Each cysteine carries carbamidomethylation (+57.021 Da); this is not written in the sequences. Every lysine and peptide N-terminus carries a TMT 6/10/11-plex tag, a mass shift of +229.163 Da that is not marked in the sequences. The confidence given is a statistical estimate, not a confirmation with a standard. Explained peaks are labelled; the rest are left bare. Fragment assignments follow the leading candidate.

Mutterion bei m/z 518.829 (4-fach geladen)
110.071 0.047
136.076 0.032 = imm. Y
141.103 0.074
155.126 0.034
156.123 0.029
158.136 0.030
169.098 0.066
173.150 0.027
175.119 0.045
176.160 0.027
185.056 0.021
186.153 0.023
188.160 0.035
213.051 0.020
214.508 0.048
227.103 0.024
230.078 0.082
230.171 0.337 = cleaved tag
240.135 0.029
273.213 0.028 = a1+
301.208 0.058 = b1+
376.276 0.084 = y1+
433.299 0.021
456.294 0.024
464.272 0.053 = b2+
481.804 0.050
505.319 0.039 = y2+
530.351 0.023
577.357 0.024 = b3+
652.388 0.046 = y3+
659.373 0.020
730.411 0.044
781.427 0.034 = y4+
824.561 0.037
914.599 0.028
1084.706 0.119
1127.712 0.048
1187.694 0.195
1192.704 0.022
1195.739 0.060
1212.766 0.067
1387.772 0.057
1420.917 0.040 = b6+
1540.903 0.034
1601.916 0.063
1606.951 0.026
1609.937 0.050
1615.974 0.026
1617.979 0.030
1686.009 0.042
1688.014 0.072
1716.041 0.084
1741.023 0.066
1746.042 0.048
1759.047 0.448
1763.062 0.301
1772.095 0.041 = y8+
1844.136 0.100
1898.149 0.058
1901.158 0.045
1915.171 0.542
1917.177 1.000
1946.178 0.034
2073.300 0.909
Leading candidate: AYLKKEFEK
Certainty: 90%
Monoisotopic mass: 2071.2853 Da
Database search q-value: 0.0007
Observed mass: 2071.287 Da
Order not fixed by the main ion series: none

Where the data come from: The sample comes from Homo sapiens. Experimental condition: strain: iPSC line with NKX2-1 GFP and SFTPC tdTomato reporters; material: iPSC-derived alveolar epithelial type 2 cells; genotype: doxycycline-inducible KRAS G12D in AAVS1; extract: whole proteome; tmt mix: doxycycline vs vehicle. Protease for the digest: trypsin. Acquisition was done on Q Exactive HF-X. Multiply charged fragments may be listed at their singly charged m/z, since the data were charge-deconvoluted.